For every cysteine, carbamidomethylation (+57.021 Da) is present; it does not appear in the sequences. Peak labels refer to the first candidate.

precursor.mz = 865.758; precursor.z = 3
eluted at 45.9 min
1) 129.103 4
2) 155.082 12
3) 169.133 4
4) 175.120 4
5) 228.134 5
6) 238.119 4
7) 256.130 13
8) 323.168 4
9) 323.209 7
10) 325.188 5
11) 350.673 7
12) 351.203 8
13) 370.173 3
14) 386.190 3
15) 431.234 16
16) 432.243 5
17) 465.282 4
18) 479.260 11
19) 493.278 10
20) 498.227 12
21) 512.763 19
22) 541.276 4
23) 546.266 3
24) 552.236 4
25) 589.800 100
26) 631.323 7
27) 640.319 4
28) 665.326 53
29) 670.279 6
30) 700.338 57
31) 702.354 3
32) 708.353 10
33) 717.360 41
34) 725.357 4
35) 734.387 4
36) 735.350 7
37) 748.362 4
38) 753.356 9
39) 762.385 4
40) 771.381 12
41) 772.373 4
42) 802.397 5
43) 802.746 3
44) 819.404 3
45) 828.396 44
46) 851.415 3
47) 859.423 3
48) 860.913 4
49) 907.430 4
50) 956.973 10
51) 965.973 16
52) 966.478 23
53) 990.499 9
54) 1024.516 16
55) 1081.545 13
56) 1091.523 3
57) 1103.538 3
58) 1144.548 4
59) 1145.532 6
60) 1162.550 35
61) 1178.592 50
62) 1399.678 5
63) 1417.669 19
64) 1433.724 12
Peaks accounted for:
175.120	y1 +R
431.234	y4 +AGQ
546.266	y5 +D
700.338	y7 +PG
350.673	y7++
771.381	y8 +A
386.190	y8++
828.396	y9 +G
1024.516	y11 +PV
512.763	y11++
1081.545	y12 +G
541.276	y12++
1178.592	y13 +P
589.800	y13++
640.319	y14++ +T
1433.724	y16 +PG
717.360	y16++
965.973	y22++
552.236	b7
665.326	b8 +L
762.385	b9 +P
819.404	b10 +G
1091.523	b13 +SQG
1162.550	b14 +A
1417.669	b17 +PGT
753.356	y8-H2O
631.323	y14-H2O++
708.353	y16-H2O++
772.373	y18-H2O++
956.973	y22-H2O++
1144.548	b14-H2O
1145.532	b14-NH3
1399.678	b17-H2O
734.387	a9
155.082	internal-PG
228.134	internal-VGA
238.119	internal-PGT-H2O
256.130	internal-PGT
325.188	internal-GLPG
351.203	internal-PGPV
370.173	internal-PGSQ
479.260	internal-PGPVGA
493.278	internal-PGPAGL
966.478	y22++ isotope
Proposed peptide: GDPGPAGLPGSQGAPGTPGPVGAPGDAGQR (firm)
Modified residues: none
Molecular formula: C109H171N35O39
Monoisotopic mass: 2594.2473 Da
Explained intensity: 88%
Protein: Collagen alpha-2(V) chain (Col5a2, Q3U962)
Location: 1069-1098

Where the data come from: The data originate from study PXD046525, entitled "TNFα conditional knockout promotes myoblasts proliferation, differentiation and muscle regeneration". The sample was sourced from Mus musculus. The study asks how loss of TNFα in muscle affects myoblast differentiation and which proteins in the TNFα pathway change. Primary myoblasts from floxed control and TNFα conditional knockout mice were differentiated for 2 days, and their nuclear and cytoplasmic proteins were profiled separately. The sample: material: primary myoblasts; genotype: floxed control (Tnf flox); time: 2 days differentiation; extract: cytoplasmic protein fraction. Peptides were generated by digestion with trypsin. Measured on Orbitrap Exploris 480 (HCD).